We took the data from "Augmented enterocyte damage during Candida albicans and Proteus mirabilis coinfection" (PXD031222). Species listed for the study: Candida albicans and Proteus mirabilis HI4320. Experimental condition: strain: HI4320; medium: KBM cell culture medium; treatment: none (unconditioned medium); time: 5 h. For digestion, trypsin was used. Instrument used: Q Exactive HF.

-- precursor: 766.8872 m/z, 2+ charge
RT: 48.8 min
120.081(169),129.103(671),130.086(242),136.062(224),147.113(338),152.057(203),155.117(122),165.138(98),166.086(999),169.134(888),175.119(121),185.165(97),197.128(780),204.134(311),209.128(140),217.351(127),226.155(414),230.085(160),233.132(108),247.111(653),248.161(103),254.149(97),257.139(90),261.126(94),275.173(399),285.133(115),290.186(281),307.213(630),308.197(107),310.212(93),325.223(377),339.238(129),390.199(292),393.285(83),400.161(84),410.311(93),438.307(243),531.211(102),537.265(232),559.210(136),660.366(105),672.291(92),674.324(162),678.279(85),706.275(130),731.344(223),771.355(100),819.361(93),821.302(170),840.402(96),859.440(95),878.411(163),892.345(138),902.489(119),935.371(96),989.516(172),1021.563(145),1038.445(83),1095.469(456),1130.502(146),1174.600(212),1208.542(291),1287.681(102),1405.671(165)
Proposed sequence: KPVIGC(cam)FGHFDAGK [98%]
Molecular formula: C70H105N19O18S
Calculated monoisotopic mass: 1531.7606 Da
Precursor mass error: -0.5 ppm
Backbone bonds with an ion: 12 of 13
Protein: Plasmid-related membrane protein (PMI2454, B4EWS1)
Species: Proteus mirabilis
Precursor neutral mass: 1531.760 Da
Labelled peaks: F immonium (120.081) | y1-18 (129.103) | y1-17 (130.086) | y1 (147.113) | y2 (204.134) | b2-17 (209.128) | b2 (226.155) | y3 (275.173) | b3-18 (307.213) | b3-17 (308.197) | int PVI (310.212) | b3 (325.223) | y4 (390.199) | int HFD (400.161) | a4 (410.311) | b4 (438.307) | y5 (537.265) | y6 (674.324) | y7 (731.344) | b8 (859.440) | y8 (878.411) | y9 (1038.445) | y10 (1095.469) | y11 (1208.542)
Likely also present: VM(ox)IGQSLEQQGVTK [z=2] - b2 (247.111) | y2 (248.161) | y6 (660.366) | y8 (902.489) | y11 (1174.600) | y12 (1287.681)